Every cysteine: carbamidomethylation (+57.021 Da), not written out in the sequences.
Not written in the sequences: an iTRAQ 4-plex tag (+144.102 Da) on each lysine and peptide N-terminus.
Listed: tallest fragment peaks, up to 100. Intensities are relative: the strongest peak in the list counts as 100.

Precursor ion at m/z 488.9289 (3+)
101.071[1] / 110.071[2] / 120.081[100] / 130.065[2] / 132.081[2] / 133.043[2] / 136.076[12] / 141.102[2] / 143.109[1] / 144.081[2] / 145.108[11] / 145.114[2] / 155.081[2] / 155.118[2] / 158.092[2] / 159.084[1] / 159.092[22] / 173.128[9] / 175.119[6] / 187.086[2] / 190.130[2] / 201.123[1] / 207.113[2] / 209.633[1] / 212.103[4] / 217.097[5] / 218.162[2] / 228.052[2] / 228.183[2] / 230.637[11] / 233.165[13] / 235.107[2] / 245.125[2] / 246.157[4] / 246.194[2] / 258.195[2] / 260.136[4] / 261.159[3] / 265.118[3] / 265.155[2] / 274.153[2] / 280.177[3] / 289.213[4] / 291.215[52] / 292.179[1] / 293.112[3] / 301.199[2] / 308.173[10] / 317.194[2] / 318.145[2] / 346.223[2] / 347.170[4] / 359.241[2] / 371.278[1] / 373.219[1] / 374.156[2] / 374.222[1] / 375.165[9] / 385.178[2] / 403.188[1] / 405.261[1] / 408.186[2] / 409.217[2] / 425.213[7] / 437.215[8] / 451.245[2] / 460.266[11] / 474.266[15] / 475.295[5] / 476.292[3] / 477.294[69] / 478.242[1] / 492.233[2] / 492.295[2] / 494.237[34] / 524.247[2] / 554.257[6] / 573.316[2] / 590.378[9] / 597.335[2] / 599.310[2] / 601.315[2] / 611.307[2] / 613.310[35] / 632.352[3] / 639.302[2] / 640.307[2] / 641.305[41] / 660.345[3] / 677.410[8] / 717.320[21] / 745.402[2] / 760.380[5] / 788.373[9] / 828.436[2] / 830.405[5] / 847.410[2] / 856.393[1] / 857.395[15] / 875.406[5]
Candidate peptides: {"YEGFFSLWK": "99%"}
PTMs: only the fixed ones; Chemical formula: C68[13C]6H101N13[15N]2O16; Calculated monoisotopic mass: 1463.7693 Da; Bonds covered: 8 of 8; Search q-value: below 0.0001; Protein match: Mitochondrial 2-oxoglutarate/malate carrier protein (Slc25a11, Q9CR62); Location: 272-280; Neutral mass: 1463.765 Da; Residues the ladder does not order: none
Labelled peaks:
* 120.081 = immonium F
* 477.294 = y2
* 291.215 = y1
* 641.305 = b4
* 613.310 = a4
* 494.237 = b3
* 159.092 = immonium W
* 857.395 = b6-H2O
* 136.076 = immonium Y
* 460.266 = y2-NH3
* 145.108 = intact tag
* 230.637 = y2-NH3²⁺
* 308.173 = b1
* 590.378 = y3
* 788.373 = b5
* 173.128 = int. SL-CO
* 677.410 = y4
* 437.215 = b2
* 760.380 = a5
* 875.406 = b6
* 217.097 = int. FS-H2O
* 280.177 = a1
* 235.107 = int. FS
* 847.410 = a6
* 207.113 = int. FS-CO
* 409.217 = a2
* 201.123 = int. SL

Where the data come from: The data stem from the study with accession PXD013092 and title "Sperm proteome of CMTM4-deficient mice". The sample comes from Mus musculus. Experimental condition: material: sperm; itraq mix: Cmtm4 knockout and wild type. Digestion was done with trypsin. For these measurements the instrument was Q Exactive.